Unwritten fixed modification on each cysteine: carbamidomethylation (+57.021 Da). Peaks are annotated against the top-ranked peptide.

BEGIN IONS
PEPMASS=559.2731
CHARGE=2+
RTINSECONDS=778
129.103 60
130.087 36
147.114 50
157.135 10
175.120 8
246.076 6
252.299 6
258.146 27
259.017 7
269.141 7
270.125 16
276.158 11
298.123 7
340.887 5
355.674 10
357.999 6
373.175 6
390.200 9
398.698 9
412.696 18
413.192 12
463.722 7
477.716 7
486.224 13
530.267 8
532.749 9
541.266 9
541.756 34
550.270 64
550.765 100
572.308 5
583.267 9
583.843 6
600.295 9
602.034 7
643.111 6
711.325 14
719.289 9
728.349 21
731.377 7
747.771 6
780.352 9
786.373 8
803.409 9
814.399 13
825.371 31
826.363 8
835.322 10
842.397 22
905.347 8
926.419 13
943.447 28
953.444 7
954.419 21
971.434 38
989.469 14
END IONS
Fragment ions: 147.11 y1 +K | 276.16 y2 +E | 390.20 y3 +N | 803.41 y6 +REQ | 600.30 b4 | 728.35 b5 +Q | 842.40 b6 +N | 971.43 b7 +E | 486.22 b7(2+) | 129.10 y1-H2O | 130.09 y1-NH3 | 258.15 y2-H2O | 373.18 y3-NH3 | 786.37 y6-NH3 | 298.12 b2-NH3 | 583.27 b4-NH3 | 711.33 b5-NH3 | 355.67 b5-H2O(2+) | 825.37 b6-NH3 | 412.70 b6-H2O(2+) | 413.19 b6-NH3(2+) | 953.44 b7-H2O | 954.42 b7-NH3 | 477.72 b7-NH3(2+) | 814.40 a6 | 943.45 a7 | 550.27 prec-H2O(2+) | 550.77 prec-NH3(2+)
Likeliest peptide: QWREQNEK (prob. 98%)
Modified residues: none
Elemental formula: C47H72N16O16
Calculated monoisotopic mass: 1116.5312 Da
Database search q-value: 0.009
Precursor neutral mass: 1116.532 Da
Stretches of unproven order: Q1-W2, R3-E4

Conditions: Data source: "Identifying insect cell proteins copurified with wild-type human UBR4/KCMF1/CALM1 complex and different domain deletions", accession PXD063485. Species of origin: Trichoplusia ni. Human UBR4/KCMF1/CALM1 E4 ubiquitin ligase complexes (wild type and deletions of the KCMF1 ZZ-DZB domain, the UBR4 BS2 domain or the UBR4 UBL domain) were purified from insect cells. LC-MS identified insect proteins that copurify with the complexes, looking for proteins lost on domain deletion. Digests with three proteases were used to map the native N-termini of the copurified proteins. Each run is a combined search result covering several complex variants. Digestion enzyme: trypsin. Acquired on Orbitrap Exploris 480 with HCD.